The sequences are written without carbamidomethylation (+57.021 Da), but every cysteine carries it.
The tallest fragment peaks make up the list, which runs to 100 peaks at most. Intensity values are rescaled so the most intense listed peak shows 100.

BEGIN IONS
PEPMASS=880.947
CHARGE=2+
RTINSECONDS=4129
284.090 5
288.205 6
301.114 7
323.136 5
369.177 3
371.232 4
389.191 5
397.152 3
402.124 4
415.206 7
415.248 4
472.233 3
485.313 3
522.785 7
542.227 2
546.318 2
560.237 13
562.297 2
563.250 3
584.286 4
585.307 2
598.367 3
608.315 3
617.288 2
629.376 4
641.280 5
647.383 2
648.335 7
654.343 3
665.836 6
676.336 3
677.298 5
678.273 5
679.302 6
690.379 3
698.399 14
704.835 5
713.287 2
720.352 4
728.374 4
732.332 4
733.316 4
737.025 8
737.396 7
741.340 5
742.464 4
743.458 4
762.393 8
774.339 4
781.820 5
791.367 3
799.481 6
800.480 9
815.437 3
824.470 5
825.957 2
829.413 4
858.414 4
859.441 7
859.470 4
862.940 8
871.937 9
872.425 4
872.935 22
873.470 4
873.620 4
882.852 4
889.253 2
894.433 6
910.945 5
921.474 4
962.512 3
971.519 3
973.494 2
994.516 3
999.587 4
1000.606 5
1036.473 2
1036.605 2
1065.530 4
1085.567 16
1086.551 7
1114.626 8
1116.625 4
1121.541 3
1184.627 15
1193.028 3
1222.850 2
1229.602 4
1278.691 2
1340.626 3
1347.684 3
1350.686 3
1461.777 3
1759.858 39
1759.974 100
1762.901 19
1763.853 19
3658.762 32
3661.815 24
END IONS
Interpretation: QGDIYVNICLLGMHK - 0.99
Modified residues: only the fixed ones
Explained intensity: 17%
Precursor neutral mass: 1759.879 Da
Stretches of unproven order: Q1-D3, I8-C9, M13-K15
Ions assigned: y(9) (1085.567); y(10) (1184.627); y(6) (698.399); b(5)-NH3 (560.237); p-H2O(2+) (871.937); b(3) (301.114); y(3) (415.206); a(6) (648.335); y(11)-NH3(2+) (665.836); b(3)-NH3 (284.090); p-NH3(2+) (872.425); y(4) (472.233); b(6) (676.336); y(11) (1347.684); y(8) (971.519); y(5) (585.307)

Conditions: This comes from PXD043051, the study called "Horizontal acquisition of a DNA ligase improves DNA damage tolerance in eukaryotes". Organism of origin: Adineta vaga. Experimental condition: material: whole animal soluble protein extract. Proteolytic enzyme: trypsin. Acquisition instrument: timsTOF Pro.